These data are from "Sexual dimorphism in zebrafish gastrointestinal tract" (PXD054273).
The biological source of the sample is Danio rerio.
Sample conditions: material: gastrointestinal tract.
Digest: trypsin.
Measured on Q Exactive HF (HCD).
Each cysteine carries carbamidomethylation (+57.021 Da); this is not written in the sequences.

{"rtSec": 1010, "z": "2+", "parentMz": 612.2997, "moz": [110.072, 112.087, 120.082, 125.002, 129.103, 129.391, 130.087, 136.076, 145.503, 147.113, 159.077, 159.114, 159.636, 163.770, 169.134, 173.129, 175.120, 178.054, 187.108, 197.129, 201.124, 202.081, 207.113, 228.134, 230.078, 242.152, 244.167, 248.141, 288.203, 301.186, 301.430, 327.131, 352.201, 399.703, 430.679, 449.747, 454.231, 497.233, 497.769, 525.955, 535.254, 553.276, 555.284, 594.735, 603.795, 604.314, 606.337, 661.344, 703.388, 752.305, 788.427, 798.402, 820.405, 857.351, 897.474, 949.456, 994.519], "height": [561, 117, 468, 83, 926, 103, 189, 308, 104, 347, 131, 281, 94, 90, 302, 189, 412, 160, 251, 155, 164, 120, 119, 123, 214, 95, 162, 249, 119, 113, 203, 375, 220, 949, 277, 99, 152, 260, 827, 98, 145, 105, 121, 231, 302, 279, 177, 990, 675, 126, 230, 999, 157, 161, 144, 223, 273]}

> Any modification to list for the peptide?
Nope.

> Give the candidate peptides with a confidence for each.
  NDPVHGGSWVR | 99%

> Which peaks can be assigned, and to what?
110.072 = imm(H) | 112.087 = imm(R-NH3) | 169.134 = int(PV-CO) | 175.120 = y1 | 197.129 = int(PV) | 202.081 = a2 | 230.078 = b2 | 327.131 = b3 | 399.703 = y7 2+ | 497.769 = y9 2+ | 555.284 = y10 2+ | 603.795 = prec-NH3 2+ | 604.314 = y5 | 661.344 = y6 | 798.402 = y7 | 897.474 = y8 | 994.519 = y9

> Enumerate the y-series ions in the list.
y1, y5, y6, y7, y8, y9 and y10.